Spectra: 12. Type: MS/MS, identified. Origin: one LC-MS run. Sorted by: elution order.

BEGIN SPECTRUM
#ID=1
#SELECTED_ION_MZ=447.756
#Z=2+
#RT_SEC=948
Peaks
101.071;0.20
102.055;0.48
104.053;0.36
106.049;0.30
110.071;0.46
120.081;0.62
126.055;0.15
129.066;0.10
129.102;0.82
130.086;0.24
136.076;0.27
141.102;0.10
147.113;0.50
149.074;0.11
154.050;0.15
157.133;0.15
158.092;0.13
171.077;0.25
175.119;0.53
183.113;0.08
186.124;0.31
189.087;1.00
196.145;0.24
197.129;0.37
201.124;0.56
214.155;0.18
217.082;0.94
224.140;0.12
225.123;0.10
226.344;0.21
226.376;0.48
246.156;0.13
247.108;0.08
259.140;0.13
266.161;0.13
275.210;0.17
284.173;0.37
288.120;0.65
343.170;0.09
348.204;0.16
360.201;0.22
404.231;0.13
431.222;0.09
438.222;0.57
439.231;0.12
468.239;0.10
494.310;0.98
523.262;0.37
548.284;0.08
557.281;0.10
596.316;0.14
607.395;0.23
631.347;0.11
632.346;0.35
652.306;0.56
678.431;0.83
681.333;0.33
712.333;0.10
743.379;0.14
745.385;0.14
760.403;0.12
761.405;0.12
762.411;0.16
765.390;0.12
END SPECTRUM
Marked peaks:
- 189.087: a2
- 494.310: y4
- 217.082: b2
- 678.431: y6
- 129.102: y1-H2O
- 288.120: b3
- 147.113: y1
- 102.055: immonium E
- 110.071: immonium H
- 284.173: y2
- 130.086: y1-NH3
- 607.395: y5
- 348.204: int. PLH
- 266.161: y2-H2O
Best candidate: SEALPLHK, 0.99
Molecular formula: C40H67N11O12
Precursor neutral mass: 893.497 Da
Likely also present: QLEYNAR, 2+, precursor 447.23. Ions: y1 175.119, y2 246.156, y3 360.201, y4 523.262, y5 652.306, y6 765.390

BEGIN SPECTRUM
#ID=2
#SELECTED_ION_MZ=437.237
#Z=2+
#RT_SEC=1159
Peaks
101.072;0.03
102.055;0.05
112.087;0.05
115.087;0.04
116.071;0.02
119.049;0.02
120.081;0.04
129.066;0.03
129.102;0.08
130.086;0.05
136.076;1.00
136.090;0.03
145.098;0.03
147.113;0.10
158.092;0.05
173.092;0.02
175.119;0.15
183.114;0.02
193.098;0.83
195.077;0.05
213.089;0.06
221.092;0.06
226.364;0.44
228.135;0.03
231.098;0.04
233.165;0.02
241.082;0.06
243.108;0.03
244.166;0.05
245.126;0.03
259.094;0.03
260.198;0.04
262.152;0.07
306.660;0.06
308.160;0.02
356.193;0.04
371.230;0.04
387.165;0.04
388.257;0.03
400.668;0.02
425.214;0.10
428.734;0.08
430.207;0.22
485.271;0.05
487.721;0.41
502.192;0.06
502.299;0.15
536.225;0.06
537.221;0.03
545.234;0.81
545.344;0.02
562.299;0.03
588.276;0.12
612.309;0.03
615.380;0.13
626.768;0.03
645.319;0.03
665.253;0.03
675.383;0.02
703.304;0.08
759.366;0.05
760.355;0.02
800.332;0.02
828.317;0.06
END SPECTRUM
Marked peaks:
- 502.299: y4
- 615.380: y5
- 147.113: y1
- 129.102: y1-H2O
- 241.082: b2-H2O
- 102.055: a1
- 485.271: y4-NH3
- 130.086: y1-NH3
- 371.230: y3-NH3
- 260.198: y2
- 231.098: a2
- 388.257: y3
- 101.072: immonium Q
- 259.094: b2
Best candidate: EELNQLK, 0.90
Molecular formula: C37H64N10O14
Precursor neutral mass: 872.459 Da

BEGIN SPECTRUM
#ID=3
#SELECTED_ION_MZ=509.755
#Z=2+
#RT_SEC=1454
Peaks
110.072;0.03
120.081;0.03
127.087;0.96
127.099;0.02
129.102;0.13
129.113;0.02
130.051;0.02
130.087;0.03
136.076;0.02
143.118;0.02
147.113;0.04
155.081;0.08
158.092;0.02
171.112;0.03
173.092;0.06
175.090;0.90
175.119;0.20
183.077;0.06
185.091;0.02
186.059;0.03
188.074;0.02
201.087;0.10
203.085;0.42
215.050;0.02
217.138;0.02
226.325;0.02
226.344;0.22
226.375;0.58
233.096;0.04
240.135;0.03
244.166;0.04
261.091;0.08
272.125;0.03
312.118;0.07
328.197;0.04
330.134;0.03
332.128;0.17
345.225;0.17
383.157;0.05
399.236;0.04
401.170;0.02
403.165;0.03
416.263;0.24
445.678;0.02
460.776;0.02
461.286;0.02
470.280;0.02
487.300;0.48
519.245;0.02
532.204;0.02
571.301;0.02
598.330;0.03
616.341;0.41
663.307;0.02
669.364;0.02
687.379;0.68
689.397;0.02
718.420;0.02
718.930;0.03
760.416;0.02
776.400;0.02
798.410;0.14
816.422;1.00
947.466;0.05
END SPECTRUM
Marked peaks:
- 816.422: y8
- 175.090: a2
- 687.379: y7
- 487.300: y5
- 203.085: b2
- 616.341: y6
- 416.263: y4
- 175.119: y1
- 345.225: y3
- 332.128: b3
- 798.410: y8-H2O
- 201.087: int. EA
- 261.091: int. ME
- 173.092: int. EA-CO
- 183.077: int. EA-H2O
- 947.466: y9
- 233.096: int. ME-CO
- 328.197: y3-NH3
- 399.236: y4-NH3
- 403.165: b4
- 272.125: int. AEA
- 598.330: y6-H2O
- 171.112: int. GL
- 158.092: y1-NH3
- 143.118: int. GL-CO
- 129.113: immonium R
- 401.170: int. EAEA
- 669.364: y7-H2O
- 532.204: b5
Best candidate: AMEAEAAGLR, 0.99
Molecular formula: C41H71N13O15S
Precursor neutral mass: 1017.495 Da

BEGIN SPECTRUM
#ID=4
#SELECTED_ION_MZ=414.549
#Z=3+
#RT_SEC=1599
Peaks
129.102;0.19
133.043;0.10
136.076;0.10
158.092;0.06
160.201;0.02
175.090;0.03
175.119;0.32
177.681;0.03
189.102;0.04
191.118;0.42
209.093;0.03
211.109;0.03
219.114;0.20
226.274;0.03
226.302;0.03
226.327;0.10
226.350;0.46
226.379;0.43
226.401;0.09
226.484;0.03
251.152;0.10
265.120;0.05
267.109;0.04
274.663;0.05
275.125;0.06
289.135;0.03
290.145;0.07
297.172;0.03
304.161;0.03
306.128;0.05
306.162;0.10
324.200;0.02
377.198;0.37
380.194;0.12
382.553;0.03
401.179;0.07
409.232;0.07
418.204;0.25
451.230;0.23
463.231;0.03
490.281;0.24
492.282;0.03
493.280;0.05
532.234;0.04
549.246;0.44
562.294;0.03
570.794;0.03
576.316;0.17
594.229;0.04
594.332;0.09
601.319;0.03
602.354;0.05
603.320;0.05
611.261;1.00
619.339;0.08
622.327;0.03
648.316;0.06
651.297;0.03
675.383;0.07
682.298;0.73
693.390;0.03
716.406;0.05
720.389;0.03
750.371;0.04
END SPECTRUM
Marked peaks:
- 549.246: y4
- 175.119: y1
- 418.204: y3
- 576.316: b5-H2O
- 380.194: b3
- 251.152: b2
- 594.332: b5
- 290.145: y2
- 401.179: y3-NH3
- 675.383: b6-H2O
- 158.092: y1-NH3
- 275.125: y4++
- 648.316: y5
- 493.280: b4
- 693.390: b6
Best candidate: LHELTVMQDR, 0.99
Molecular formula: C52H88N16O17S
Precursor neutral mass: 1240.625 Da

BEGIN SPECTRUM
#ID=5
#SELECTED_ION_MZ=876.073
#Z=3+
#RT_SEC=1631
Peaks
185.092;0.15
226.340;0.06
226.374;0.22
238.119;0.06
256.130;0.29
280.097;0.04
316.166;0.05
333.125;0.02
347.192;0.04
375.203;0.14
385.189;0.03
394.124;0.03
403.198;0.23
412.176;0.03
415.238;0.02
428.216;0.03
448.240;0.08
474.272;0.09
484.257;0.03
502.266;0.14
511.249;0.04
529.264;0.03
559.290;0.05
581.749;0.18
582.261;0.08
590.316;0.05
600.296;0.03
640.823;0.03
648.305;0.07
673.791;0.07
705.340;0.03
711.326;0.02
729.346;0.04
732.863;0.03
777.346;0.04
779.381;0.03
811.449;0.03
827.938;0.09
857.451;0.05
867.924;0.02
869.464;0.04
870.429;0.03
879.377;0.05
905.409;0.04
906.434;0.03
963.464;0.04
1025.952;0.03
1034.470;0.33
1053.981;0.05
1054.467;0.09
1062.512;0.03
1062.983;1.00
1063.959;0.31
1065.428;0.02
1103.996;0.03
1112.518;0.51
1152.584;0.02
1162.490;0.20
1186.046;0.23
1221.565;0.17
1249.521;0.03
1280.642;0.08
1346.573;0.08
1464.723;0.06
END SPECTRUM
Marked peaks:
- 1062.983: y21++
- 1112.518: y22++
- 1034.470: y20++
- 256.130: b3
- 403.198: b4
- 1186.046: y23++
- 1162.490: y11
- 581.749: y11++
- 1221.565: y24++
- 185.092: b2
- 375.203: a4
- 502.266: b5
- 474.272: a5
- 1054.467: y21-NH3++
- 1280.642: b13
- 1346.573: y13
- 673.791: y13++
- 648.305: y7
- 238.119: b3-H2O
- 1464.723: b15
- 879.377: y17++
- 316.166: int. PAF
- 1053.981: y21-H2O++
- 559.290: b6
- 869.464: b9
- 777.346: y8
- 905.409: y9
- 1103.996: y22-NH3++
- 484.257: b5-H2O
- 1025.952: y20-NH3++
- 385.189: b4-H2O
- 1249.521: y12
- 640.823: b13++
- 732.863: b15++
- 1152.584: b12
- 1065.428: y10
Best candidate: SPAFVGPGRPGEQPSPC(cam)QEGSQGGSR, 0.99
Molecular formula: C108H168N36O39S
Precursor neutral mass: 2625.197 Da

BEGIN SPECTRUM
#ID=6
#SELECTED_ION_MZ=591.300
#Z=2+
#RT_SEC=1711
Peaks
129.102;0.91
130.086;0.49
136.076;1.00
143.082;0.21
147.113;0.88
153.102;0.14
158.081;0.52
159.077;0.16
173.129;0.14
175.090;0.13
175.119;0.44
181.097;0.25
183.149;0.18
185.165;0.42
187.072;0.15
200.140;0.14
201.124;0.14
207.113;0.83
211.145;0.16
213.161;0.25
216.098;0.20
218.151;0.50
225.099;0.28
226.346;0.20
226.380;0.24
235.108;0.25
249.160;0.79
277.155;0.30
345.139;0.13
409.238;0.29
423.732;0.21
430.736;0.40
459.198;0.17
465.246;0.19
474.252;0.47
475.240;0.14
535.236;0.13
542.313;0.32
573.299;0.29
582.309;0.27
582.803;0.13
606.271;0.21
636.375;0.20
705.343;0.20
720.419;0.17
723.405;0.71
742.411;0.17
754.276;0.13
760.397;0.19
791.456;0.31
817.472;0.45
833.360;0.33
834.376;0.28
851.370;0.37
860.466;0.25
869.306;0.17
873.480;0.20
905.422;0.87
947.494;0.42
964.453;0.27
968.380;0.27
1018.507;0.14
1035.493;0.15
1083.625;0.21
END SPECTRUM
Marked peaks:
- 129.102: y1-H2O
- 147.113: y1
- 207.113: a2
- 723.405: y7
- 218.151: y2
- 130.086: y1-NH3
- 474.252: y9++
- 947.494: y9
- 430.736: y8++
- 851.370: b8
- 833.360: b8-H2O
- 964.453: b9
- 235.108: b2
- 860.466: y8
- 636.375: y6
- 465.246: y9-H2O++
- 459.198: b4
- 1035.493: b10
- 200.140: y2-H2O
- 201.124: y2-NH3
Best candidate: SFSHSFSALAK, 0.99
Molecular formula: C54H80N14O16
Precursor neutral mass: 1180.585 Da
Likely also present: YLAEVATGDDK, 2+, precursor 591.29. Ions: b2 277.155, y5 535.236, y6 606.271, y7 705.343, y9 905.422, y10 1018.507

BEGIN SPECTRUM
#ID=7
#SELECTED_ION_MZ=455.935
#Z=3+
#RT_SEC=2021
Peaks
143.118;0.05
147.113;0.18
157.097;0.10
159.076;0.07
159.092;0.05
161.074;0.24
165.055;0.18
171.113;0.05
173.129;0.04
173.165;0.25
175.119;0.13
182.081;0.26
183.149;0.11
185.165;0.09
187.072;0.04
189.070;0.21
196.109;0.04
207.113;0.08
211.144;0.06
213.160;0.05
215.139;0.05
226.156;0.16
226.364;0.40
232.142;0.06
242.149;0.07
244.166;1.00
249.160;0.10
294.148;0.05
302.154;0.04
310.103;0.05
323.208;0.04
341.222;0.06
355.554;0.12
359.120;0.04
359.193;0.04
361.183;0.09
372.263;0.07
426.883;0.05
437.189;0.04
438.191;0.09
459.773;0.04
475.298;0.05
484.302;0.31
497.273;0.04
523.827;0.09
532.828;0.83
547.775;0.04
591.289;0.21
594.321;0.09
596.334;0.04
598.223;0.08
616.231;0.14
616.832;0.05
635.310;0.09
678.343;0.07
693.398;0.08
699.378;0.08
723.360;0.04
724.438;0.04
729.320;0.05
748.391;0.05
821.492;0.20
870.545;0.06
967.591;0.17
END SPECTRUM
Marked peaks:
- 244.166: y2
- 532.828: y10++
- 484.302: y9++
- 161.074: a2
- 189.070: b2
- 147.113: y1
- 967.591: y9
- 226.156: y2-H2O
- 355.554: y10+++
- 183.149: int. IP-CO
- 523.827: y10-H2O++
- 185.165: int. LV-CO
- 372.263: y3
- 242.149: int. QL
- 159.076: int. GT
- 870.545: y8
- 211.144: int. IP
- 341.222: int. QLV
- 475.298: y9-H2O++
- 213.160: int. LV
- 497.273: int. PGTQL
- 302.154: b3
Best candidate: GMIPPGTQLVKPK, 0.99
Molecular formula: C62H108N16O16S
Precursor neutral mass: 1364.783 Da

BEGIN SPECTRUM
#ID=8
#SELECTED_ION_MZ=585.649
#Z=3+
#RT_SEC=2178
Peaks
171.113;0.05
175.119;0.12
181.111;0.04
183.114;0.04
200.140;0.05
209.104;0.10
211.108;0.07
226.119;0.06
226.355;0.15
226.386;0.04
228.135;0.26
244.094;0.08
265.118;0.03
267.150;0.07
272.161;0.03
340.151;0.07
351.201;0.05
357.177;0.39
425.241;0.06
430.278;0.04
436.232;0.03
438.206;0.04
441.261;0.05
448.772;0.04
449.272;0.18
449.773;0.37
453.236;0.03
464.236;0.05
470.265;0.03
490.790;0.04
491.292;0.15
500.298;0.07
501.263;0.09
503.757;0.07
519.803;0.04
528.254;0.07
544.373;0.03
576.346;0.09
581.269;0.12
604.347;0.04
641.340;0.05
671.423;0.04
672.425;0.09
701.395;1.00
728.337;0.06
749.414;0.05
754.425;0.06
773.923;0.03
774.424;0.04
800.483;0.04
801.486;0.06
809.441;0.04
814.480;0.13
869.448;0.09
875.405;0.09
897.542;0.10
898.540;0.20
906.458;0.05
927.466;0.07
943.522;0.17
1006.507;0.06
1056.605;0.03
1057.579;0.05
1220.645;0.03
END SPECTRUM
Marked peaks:
- 175.119: y1
- 209.104: b2
- 869.448: y7
- 501.263: b9++
- 528.254: y4
- 503.757: y8++
- 754.425: y6
- 1006.507: y8
- 641.340: y5
- 809.441: y14++
- 774.424: y13++ 13C
- 181.111: a2
- 773.923: y13++
- 436.232: b4
- 1220.645: y10
Best candidate: HANIVTLHDLIHTDR, 0.90
Molecular formula: C76H123N25O23
Precursor neutral mass: 1753.925 Da

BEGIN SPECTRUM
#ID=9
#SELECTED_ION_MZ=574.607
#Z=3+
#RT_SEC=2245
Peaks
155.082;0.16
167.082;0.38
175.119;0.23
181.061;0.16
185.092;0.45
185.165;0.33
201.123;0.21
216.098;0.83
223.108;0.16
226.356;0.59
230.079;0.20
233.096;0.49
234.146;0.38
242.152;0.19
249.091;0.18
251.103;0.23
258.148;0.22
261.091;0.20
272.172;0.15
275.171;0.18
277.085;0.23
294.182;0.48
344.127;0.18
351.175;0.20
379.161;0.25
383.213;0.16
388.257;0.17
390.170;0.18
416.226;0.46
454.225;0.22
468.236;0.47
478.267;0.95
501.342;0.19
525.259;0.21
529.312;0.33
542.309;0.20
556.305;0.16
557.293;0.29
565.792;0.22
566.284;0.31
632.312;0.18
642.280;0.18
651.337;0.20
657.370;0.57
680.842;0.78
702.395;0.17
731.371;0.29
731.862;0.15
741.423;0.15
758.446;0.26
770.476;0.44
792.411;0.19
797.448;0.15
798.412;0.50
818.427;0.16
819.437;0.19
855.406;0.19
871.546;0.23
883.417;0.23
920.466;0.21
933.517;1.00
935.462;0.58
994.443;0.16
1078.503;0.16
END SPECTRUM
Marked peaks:
- 478.267: y4
- 680.842: y12++
- 233.096: a2
- 234.146: y2
- 731.371: y13++
- 261.091: b2
- 344.127: b3-H2O
- 632.312: y11++
- 1078.503: y9
Best candidate: EMTPGKDEDQLPFSK, 0.90
Molecular formula: C74H116N18O27S
Precursor neutral mass: 1720.799 Da
Likely also present: SQYLQLGPSR, 2+, precursor 574.81. Ions: y1 175.119, b2 216.098, b3 379.161, y4 416.226, y5 529.312, y6 657.370, y8 933.517

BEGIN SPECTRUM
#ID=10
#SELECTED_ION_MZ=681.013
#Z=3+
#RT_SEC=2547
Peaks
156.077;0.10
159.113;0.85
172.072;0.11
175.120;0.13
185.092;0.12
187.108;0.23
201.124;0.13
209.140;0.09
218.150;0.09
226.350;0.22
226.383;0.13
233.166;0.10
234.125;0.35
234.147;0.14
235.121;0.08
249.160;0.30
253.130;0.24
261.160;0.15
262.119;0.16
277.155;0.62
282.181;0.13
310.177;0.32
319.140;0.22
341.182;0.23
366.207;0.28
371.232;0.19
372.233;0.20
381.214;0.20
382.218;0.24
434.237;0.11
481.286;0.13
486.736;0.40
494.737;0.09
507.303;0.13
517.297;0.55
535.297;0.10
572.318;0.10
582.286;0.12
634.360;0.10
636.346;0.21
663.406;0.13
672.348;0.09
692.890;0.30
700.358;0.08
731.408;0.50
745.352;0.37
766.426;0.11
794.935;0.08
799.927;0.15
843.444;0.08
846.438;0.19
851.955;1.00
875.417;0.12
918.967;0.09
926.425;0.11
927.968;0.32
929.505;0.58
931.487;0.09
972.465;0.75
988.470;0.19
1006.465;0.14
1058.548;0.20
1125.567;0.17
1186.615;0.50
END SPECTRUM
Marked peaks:
- 159.113: a2
- 929.505: y9
- 731.408: y7
- 927.968: y17++
- 366.207: y7++
- 187.108: b2
- 1058.548: y10
- 846.438: y16++
- 175.120: y1
- 434.237: y4
- 634.360: y6
- 918.967: y17-H2O++
Best candidate: SVYGTAEFKEPTPSLTASR, 0.90
Molecular formula: C90H141N23O31
Precursor neutral mass: 2040.017 Da

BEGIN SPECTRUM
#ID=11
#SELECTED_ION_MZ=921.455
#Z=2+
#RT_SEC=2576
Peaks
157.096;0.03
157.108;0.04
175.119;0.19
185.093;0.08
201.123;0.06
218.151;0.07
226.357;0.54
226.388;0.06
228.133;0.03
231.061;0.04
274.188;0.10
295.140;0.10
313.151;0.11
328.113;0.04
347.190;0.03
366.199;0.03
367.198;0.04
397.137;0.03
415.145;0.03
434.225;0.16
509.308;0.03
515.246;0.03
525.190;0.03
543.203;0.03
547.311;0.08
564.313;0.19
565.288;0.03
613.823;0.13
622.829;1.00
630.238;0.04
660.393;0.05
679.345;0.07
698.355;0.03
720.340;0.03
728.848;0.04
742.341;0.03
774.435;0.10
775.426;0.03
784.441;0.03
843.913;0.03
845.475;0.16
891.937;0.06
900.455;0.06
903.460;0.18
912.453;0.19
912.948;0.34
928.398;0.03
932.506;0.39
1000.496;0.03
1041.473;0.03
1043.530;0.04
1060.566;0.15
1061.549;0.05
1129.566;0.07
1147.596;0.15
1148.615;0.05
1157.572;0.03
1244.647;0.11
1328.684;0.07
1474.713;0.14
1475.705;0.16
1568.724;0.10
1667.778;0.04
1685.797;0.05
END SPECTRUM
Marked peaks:
- 912.948: precursor-NH3++
- 175.119: y1
- 912.453: precursor-H2O++
- 274.188: y2
- 1568.724: b14
- 1129.566: b11
- 1685.797: y15
- 157.108: y1-H2O
- 1667.778: b15
- 784.441: b8
- 1000.496: b10
- 1041.473: y8-NH3
- 720.340: b13++
- 565.288: b11++
Best candidate: RPSVASSVSEEYFEVR, 0.90
Molecular formula: C80H124N22O28
Precursor neutral mass: 1840.895 Da

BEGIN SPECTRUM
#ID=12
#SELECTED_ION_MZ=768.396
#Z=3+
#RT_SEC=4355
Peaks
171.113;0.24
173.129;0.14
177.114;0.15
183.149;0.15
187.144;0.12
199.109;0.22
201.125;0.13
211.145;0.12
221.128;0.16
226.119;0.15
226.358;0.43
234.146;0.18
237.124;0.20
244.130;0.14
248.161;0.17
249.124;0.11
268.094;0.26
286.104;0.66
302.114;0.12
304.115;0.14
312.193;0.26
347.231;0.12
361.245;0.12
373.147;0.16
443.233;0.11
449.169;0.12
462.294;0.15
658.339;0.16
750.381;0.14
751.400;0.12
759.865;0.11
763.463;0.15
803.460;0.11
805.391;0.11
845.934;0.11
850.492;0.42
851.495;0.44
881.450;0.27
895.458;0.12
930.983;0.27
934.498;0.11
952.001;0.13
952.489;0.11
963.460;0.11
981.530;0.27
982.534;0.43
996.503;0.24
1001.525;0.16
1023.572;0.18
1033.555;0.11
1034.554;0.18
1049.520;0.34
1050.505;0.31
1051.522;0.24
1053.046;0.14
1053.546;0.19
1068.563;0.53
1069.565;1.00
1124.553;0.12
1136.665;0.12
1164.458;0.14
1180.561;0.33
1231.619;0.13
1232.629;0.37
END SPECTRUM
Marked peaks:
- 930.983: y17++
- 881.450: y16++
- 312.193: b3
- 171.113: a2
- 996.503: y18++
- 199.109: b2
- 1053.546: y19++ 13C
- 1023.572: y9
- 234.146: y2
- 1053.046: y19++
- 1136.665: y10
- 347.231: y3
- 443.233: b4
- 845.934: y15++
Best candidate: TPLMVAAC(cam)EGHLSTVEFLLSK, 0.90
Molecular formula: C102H167N25O31S2
Precursor neutral mass: 2302.166 Da
Likely also present: DSTYSMSSTLTLTK, 2+, precursor 767.87. Ions: y2 248.161, b3 304.115, y3 361.245, y4 462.294, y7 763.463, y8 850.492, y9 981.530, y10 1068.563

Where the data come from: The biological material was derived from Homo sapiens. The sample: strain: MCF7; material: cells; extract: pan-14-3-3 immunoprecipitation. Proteins were digested with trypsin. MS/MS on Orbitrap Exploris 480, fragmentation by HCD.